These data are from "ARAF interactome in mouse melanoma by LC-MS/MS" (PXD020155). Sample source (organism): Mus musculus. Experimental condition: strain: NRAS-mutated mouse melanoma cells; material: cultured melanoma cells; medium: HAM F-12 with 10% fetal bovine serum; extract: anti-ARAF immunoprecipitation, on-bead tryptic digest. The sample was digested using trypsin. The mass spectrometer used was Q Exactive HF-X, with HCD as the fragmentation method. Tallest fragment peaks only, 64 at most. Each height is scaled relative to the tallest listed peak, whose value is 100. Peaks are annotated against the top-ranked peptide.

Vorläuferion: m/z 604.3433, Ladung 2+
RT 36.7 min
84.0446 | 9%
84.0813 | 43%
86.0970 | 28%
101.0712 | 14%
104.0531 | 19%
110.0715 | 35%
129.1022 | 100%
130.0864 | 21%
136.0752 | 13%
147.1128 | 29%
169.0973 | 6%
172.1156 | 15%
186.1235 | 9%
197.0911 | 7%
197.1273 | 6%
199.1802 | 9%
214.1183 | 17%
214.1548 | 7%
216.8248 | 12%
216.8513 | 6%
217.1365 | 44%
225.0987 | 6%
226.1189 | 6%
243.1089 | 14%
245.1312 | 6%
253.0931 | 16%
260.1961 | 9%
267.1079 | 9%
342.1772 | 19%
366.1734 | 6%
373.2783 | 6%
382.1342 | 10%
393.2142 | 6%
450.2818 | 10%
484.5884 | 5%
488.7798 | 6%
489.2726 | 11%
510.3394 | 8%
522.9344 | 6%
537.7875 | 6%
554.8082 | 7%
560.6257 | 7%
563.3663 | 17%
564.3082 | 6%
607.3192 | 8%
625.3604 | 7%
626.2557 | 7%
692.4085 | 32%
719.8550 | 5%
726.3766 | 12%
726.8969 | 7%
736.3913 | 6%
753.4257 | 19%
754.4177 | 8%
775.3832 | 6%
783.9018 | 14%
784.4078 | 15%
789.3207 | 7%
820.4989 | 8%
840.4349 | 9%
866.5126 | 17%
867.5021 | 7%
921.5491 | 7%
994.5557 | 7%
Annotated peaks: 84.0446 = imm(Q-NH3); 84.0813 = imm(K-NH3); 86.0970 = imm(L/I); 101.0712 = imm(Q); 110.0715 = imm(H); 129.1022 = y1-H2O; 130.0864 = y1-NH3; 147.1128 = y1; 186.1235 = a2; 197.0911 = b2-NH3; 214.1183 = b2; 260.1961 = y2; 342.1772 = b3; 373.2783 = y3; 488.7798 = y8-H2O++; 489.2726 = y8-NH3++; 510.3394 = y4; 554.8082 = y9++; 625.3604 = y5; 736.3913 = y6-NH3; 753.4257 = y6; 866.5126 = y7; 994.5557 = y8
Putative peptide: VNQIQDHLLK (prob. 99%)
PTMs: none; Chemical formula: C53H90N16O16; Explained intensity: 51%; Cleavages seen: 9 of 9